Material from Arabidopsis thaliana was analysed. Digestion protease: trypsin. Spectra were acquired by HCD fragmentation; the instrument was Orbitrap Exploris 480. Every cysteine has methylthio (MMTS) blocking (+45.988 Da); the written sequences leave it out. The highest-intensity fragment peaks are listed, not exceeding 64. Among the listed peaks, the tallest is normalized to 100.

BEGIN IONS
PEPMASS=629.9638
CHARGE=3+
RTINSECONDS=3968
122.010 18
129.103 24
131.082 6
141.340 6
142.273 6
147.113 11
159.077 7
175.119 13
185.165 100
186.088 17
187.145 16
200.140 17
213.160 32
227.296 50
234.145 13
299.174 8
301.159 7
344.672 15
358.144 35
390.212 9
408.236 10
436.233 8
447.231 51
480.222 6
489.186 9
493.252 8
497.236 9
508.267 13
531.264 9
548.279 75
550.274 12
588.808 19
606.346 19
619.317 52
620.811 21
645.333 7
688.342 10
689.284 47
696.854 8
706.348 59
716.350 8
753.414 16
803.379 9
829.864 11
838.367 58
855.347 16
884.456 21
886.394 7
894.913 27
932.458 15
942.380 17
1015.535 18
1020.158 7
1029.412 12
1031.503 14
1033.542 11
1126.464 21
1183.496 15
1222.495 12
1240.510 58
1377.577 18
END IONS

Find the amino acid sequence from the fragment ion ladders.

Precursor at m/z 629.9638 and 3+, hence neutral mass 1886.870 Da.

From a start of water plus a proton (19.018), the y ions read from the C-terminal end:
y1 175.119: +156.101 = R
y3 390.212: +215.093 = possibly N + T, or Q + S
y4 447.231: +57.019 = G
y5 548.279: +101.048 = T
y6 619.317: +71.038 = A
y7 706.348: +87.031 = S
y8 855.347: +148.999 = C(+45.99)
y9 942.380: +87.033 = S
y10 1029.412: +87.032 = S
y11 1126.464: +97.052 = P
y12 1183.496: +57.032 = G
y13 1240.510: +57.014 = G
y14 1377.577: +137.067 = H
From the last y ion up to MH+: 510.30 = an unread stretch

b series | from N-terminus | start H+ (1.007):
b2 213.160: +212.153 = possibly L/I + V
b 1033.542: +820.382 = an unread stretch

Across the two ladders, b 213.160 to the complement of y 1377.577: 298.15 = an unread stretch

So far the sequence reads {212.153}{298.15}HGGPSSCSATG{215.093}R, with masses in place of the unread parts.

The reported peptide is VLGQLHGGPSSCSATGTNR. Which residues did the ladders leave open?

212.153: VL, 212.152 by calculation
298.15: GQL, 298.164 by calculation
215.093: TN, 215.091 by calculation
Total: 1886.873 Da calculated, 1886.870 Da from the precursor.

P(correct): 0.99
What each peak is: 131.082 SA-CO internal, 159.077 SA internal, 175.119 y1, 185.165 a2, 186.088 GQ internal, 213.160 b2, 299.174 LGQ internal, 301.159 y6-H2O 2+, 344.672 y7-H2O 2+, 390.212 y3, 436.233 GQLH internal, 447.231 y4, 508.267 b11-H2O 2+, 548.279 y5, 619.317 y6, 688.342 y7-H2O, 689.284 y14 2+, 706.348 y7, 829.864 y17-NH3 2+, 838.367 y17 2+, 855.347 y8, 886.394 y18-NH3 2+, 894.913 y18 2+, 942.380 y9, 1015.535 b11-H2O, 1029.412 y10, 1033.542 b11, 1126.464 y11, 1183.496 y12, 1222.495 y13-H2O, 1240.510 y13, 1377.577 y14